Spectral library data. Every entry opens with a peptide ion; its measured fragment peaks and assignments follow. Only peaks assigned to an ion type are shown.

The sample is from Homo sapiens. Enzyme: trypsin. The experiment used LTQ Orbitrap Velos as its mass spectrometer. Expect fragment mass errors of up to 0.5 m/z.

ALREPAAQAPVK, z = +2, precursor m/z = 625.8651
	341.16,0.065 b3
	343.18,0.374 y3
	414.29,0.191 y4
	415.37,0.034 y4 iso1
	442.26,0.048 a4
	454.69,0.134 b9(2+)
	470.30,0.147 b4
	471.39,0.061 b4 iso1
	503.23,0.132 b10(2+)
	533.80,0.047 y10(2+)
	542.23,0.049 y5
	550.35,0.047 b5-NH3
	590.27,0.045 y11(2+)
	596.37,0.029 y6-NH3
	613.24,0.076 y6
	616.77,0.158 precursor-H2O(2+)
	638.31,0.032 b6
	709.35,0.075 b7
	781.45,0.273 y8
	837.45,0.301 b8
	880.50,0.105 a9
	892.53,0.055 y9-H2O
	908.46,1.000 b9
	909.41,0.145 b9 iso1
	910.43,0.134 y9
	1104.59,0.329 b11
	1105.62,0.083 b11 iso1
Certainty: near certain, 99%